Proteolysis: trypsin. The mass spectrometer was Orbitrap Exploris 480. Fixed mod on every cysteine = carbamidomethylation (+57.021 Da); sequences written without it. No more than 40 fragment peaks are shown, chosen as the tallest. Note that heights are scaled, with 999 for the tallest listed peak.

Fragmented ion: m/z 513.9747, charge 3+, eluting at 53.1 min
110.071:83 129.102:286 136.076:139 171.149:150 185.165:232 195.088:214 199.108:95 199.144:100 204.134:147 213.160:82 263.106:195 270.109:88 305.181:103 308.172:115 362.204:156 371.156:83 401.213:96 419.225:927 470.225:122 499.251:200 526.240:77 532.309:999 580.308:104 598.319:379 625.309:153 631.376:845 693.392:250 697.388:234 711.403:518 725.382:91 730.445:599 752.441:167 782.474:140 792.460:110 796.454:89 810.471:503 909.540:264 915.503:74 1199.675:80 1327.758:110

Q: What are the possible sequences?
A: LVKPGDTVVVIGGTGK 99%

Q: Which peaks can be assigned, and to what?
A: {"y1-H2O": 129.102, "int(VV-CO)": 171.149, "a2": 185.165, "int(VV)": 199.144, "y2": 204.134, "b2": 213.160, "int(PGD)": 270.109, "y3": 305.181, "y4": 362.204, "int(PGDT)": 371.156, "y5-H2O": 401.213, "y5": 419.225, "int(PGDTV)": 470.225, "y6": 532.309, "y7": 631.376, "b7-H2O": 693.392, "b7": 711.403, "y8": 730.445, "a8": 782.474, "b8-H2O": 792.460, "b8": 810.471, "b9": 909.540, "y14": 1327.758}

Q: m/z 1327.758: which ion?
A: Ion: y14. m/z: 1327.758. Corresponds to the last 14 residues (KPGDTVVVIGGTGK), charge 1+.

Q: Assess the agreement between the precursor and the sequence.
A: Calc. m/z 513.9750, error -0.6 ppm.

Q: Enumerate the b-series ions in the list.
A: b2, b7, b8 and b9.